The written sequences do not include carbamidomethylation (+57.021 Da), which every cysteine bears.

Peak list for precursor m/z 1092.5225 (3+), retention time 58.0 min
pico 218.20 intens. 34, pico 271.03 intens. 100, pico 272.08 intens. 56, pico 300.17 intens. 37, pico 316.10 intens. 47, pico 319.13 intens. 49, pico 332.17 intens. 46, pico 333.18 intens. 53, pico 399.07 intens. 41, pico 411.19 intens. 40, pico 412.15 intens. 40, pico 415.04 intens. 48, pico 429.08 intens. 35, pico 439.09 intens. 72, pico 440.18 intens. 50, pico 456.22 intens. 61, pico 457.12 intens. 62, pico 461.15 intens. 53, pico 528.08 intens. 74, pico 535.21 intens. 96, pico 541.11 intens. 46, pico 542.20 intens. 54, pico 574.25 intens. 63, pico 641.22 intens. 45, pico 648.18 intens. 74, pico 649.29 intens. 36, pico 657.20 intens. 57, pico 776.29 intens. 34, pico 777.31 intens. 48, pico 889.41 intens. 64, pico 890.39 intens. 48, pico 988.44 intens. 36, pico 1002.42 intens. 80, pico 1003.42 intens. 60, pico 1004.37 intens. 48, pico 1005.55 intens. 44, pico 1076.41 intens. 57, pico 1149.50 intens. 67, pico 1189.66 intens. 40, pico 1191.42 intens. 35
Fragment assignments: 1002.42 -> y10 | 1149.50 -> y11 | 889.41 -> b8 | 574.25 -> y5 | 1003.42 -> y10 isotope | 461.15 -> y4 | 415.04 -> b4 | 316.10 -> b3 | 332.17 -> y3 | 641.22 -> b6 | 988.44 -> b9 | 218.20 -> y2
Possible identities:
#1 EADVIITM(ox)VGYPSDVEEVYFGSNGIIENAK | strong, 90%
Modifications: oxidation on M8; Backbone bonds with an ion: 11 of 29; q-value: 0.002; Organism: Bacillus subtilis

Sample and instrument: Organism: Bacillus subtilis subsp. subtilis NCIB 3610 = ATCC 6051 = DSM 10. Sample details: strain: NCIB 3610; material: pellicle biofilm cells; time: 32 h. The digesting enzyme was trypsin. Frag. method: HCD. The fragment scans are low resolution (about ±0.5 m/z).